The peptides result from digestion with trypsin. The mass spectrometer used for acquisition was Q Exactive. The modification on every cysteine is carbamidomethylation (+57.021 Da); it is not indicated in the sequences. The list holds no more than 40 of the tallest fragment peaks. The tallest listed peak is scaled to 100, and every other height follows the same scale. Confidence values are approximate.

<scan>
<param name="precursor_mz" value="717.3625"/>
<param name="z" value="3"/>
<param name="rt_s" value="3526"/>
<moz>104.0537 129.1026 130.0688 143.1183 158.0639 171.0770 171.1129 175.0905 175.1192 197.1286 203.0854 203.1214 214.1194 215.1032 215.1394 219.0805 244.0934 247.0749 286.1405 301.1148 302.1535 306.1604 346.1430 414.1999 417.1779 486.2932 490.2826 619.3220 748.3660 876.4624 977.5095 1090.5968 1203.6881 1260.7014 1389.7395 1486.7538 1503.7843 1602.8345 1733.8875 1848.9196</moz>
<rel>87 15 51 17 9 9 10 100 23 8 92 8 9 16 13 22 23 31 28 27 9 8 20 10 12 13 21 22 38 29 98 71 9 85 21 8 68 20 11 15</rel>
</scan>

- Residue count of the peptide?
  19 residues in total.

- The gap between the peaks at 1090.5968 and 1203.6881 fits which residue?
  The peaks are 113.0913 apart, matching leucine or isoleucine (L/I) with residue mass 113.0841.

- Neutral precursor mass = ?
  M = (m/z − 1.00728) × 3 = 2149.066 Da.

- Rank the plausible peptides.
  MAVDMVNEGLITKEEAIMR
Estimated probability: 0.99
Not ruled out: none

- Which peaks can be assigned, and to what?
  imm(M)	104.0537
internal AV-CO	143.1183
internal AV	171.1129
a2	175.0905
y1	175.1192
internal IT-H2O	197.1286
b2	203.0854
internal VN	214.1194
internal VD	215.1032
internal IT	215.1394
internal DM-CO	219.0805
internal NE	244.0934
internal DM	247.0749
internal AVD	286.1405
internal NEG	301.1148
b3	302.1535
y2	306.1604
internal VDM	346.1430
internal NEGL	414.1999
b4	417.1779
y4	490.2826
y5	619.3220
y6	748.3660
y7	876.4624
y8	977.5095
y9	1090.5968
y10	1203.6881
y11	1260.7014
y12	1389.7395
y13-NH3	1486.7538
y13	1503.7843
y15	1733.8875
y16	1848.9196

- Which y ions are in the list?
  y1, y2, y4, y5, y6, y7, y8, y9, y10, y11, y12, y13, y15 and y16.